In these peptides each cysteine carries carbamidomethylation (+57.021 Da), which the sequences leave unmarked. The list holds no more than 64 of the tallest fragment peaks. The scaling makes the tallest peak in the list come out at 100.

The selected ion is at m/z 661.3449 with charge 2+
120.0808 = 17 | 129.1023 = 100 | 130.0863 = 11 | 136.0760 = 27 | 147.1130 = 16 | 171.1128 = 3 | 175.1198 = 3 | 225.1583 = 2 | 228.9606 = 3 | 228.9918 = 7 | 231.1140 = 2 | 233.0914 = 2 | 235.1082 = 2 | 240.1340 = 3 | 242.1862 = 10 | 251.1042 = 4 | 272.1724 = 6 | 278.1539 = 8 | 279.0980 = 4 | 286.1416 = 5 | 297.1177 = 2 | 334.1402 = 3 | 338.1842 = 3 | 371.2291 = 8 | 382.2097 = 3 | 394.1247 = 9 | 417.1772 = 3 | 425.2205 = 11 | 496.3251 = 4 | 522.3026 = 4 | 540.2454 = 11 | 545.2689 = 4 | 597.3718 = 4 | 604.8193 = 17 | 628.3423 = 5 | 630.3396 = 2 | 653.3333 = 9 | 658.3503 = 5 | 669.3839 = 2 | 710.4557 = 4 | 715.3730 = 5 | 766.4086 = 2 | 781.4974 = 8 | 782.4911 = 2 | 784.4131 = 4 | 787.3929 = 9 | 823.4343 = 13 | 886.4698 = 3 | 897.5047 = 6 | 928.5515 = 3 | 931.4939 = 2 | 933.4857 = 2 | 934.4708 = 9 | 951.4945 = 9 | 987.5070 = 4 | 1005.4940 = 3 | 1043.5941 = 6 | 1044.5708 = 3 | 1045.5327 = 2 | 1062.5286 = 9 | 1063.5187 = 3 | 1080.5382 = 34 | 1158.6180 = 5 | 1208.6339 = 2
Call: YDDFALTHVIK, 0.99
Mods: none | Theoretical neutral mass: 1320.6714 Da | Precursor error: +2.9 ppm | Matched intensity: 48% | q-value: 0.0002 | Observed mass: 1320.675 Da
Assignments: 129.1023 [y1-H2O], 136.0760 [imm Y], 120.0808 [imm F], 147.1130 [y1], 130.0863 [y1-NH3], 242.1862 [y2-H2O], 394.1247 [b3], 781.4974 [y7], 1043.5941 [y9], 1158.6180 [y10], 279.0980 [b2], 251.1042 [a2], 522.3026 [y9^2], 597.3718 [y5], 710.4557 [y6], 496.3251 [y4], 334.1402 [int DFA], 338.1842 [int THV]

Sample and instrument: Conditions of this sample: organism: Metallosphaera javensis; material: whole cells; treatment: none (host monoculture). Proteolysis was carried out with trypsin. How were the spectra acquired? On Orbitrap Exploris 480, using HCD.